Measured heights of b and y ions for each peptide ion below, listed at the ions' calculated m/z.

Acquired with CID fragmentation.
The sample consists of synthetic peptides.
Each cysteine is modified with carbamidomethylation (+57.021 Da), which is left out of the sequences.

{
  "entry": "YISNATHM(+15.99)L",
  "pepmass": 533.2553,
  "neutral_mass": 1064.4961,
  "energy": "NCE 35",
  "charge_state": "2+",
  "peaks": {"259.1256": [6, "y4++"], "277.1547": [251, "b2"], "279.1373": [30, "y2"], "364.1867": [55, "b3"], "394.1903": [4, "b7++"], "395.1816": [27, "y7++"], "416.1962": [85, "y3"], "451.7237": [42, "y8++"], "467.7080": [147, "b8++"], "478.2296": [54, "b4"], "517.2439": [196, "y4"], "549.2667": [51, "b5"], "588.2810": [118, "y5"], "650.3144": [15, "b6"], "702.3239": [102, "y6"], "787.3734": [27, "b7"], "789.3560": [999, "y7"], "902.4400": [18, "y8"], "934.4088": [6, "b8"]}
}

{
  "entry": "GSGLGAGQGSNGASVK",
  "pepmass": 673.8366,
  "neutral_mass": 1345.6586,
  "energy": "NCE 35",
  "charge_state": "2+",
  "peaks": {"202.0822": [10, "b3"], "246.1812": [30, "y2"], "315.1663": [68, "b4"], "333.2133": [126, "y3"], "372.1878": [55, "b5"], "404.2504": [27, "y4"], "424.2170": [5, "y9++"], "443.2249": [95, "b6"], "452.7278": [11, "y10++"], "461.2718": [108, "y5"], "488.2463": [13, "y11++"], "500.2463": [26, "b7"], "516.7571": [89, "y12++"], "573.2991": [207, "y13++"], "575.3148": [125, "y6"], "601.8098": [340, "y14++"], "628.3049": [134, "b8"], "645.3259": [25, "y15++"], "662.3468": [125, "y7"], "685.3264": [11, "b9"], "719.3682": [753, "y8"], "772.3584": [24, "b10"], "847.4268": [221, "y9"], "886.4013": [67, "b11"], "904.4483": [999, "y10"], "943.4228": [21, "b12"], "975.4854": [317, "y11"], "1014.4599": [90, "b13"], "1032.5068": [750, "y12"], "1101.4919": [41, "b14"], "1145.5909": [8, "y13"], "1200.5603": [89, "b15"], "1202.6124": [9, "y14"]}
}

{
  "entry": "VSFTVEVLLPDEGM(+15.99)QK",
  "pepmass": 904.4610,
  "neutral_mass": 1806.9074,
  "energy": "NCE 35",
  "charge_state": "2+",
  "peaks": {"275.1714": [4, "y2"], "334.1761": [1, "b3"], "422.2068": [3, "y3"], "435.2238": [6, "b4"], "467.2209": [3, "y8++"], "479.2282": [13, "y4"], "523.7630": [4, "y9++"], "534.2922": [9, "b5"], "573.2972": [8, "y10++"], "608.2708": [33, "y5"], "663.3348": [27, "b6"], "687.3527": [9, "y12++"], "723.2978": [30, "y6"], "737.8765": [9, "y13++"], "762.4033": [49, "b7"], "811.4107": [9, "y14++"], "820.3505": [999, "y7"], "854.9268": [15, "y15++"], "875.4873": [164, "b8"], "933.4346": [374, "y8"], "988.5714": [338, "b9"], "1046.5187": [174, "y9"], "1085.6241": [7, "b10"], "1145.5870": [45, "y10"], "1200.6511": [9, "b11"], "1274.6296": [50, "y11"], "1329.6936": [14, "b12"], "1373.6981": [9, "y12"], "1386.7151": [2, "b13"], "1474.7457": [6, "y13"], "1533.7505": [10, "b14"], "1621.8142": [3, "y14"], "1661.8091": [11, "b15"]}
}